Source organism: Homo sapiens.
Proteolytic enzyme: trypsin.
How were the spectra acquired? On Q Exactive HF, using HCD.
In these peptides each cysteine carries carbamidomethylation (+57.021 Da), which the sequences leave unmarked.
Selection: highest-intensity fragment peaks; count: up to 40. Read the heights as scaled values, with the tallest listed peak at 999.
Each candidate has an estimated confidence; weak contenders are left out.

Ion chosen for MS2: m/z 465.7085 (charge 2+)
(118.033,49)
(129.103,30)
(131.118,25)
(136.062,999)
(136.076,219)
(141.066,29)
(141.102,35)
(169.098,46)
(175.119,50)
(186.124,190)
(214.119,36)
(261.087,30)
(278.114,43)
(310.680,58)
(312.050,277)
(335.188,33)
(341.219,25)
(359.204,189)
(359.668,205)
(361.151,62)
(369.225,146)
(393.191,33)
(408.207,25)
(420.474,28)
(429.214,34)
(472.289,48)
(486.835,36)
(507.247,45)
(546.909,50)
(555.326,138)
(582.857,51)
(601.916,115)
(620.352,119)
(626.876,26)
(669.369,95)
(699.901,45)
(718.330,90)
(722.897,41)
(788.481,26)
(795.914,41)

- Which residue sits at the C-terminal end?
  The residue is arginine (R).

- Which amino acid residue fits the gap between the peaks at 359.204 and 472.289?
  Observed 113.085, residue mass 113.084, matched to leucine or isoleucine (L/I).

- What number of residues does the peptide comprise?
  It has 7 residues.

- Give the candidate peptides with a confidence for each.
  YNT[+79.9663]LPSR
Probability correct: 99%

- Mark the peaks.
  y_1	175.12
y_3	359.20
y_4	472.29
b_2	278.11
y_5-H3PO4	555.33
y_6-H3PO4	669.37
y_6-H3PO4++	335.19
b_2-NH3	261.09
b_3-H3PO4	361.15
imm Y	136.08

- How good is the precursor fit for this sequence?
  The m/z calculates to 465.7077, so the error is +1.8 ppm.

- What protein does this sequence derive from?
  Formin-like protein 2 (FMNL2, Q96PY5), residues 200 to 206.

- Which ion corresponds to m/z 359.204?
  m/z 359.204 is labelled y_3, which refers to the last 3 residues (PSR), charge 1+.